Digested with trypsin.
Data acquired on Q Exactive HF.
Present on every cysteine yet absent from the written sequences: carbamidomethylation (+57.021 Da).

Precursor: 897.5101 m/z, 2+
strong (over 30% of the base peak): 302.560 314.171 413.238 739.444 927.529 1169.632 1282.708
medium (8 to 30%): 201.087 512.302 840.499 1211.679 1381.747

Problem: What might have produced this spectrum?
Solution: EAIVVLNQSTPGTPLVR - 99%

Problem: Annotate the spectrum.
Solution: 201.087 (b2); 314.171 (b3); 413.238 (b4); 512.302 (b5); 739.444 (b7); 840.499 (y8); 927.529 (y9); 1169.632 (y11); 1282.708 (y12)

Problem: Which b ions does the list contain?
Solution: b2, b3, b4, b5 and b7.

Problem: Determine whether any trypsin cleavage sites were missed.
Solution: No site was missed.

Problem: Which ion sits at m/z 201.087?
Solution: At m/z 201.087 the ion is b2, which denotes the first 2 residues (EA), charge 1+.

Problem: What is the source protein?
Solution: CobQ/CobB/MinD/ParA nucleotide binding domain-containing protein (MLI01_11030, A0A4Y4B396, Microbacterium maritypicum), residues 492 to 508; number of other genes with the same peptide: 3.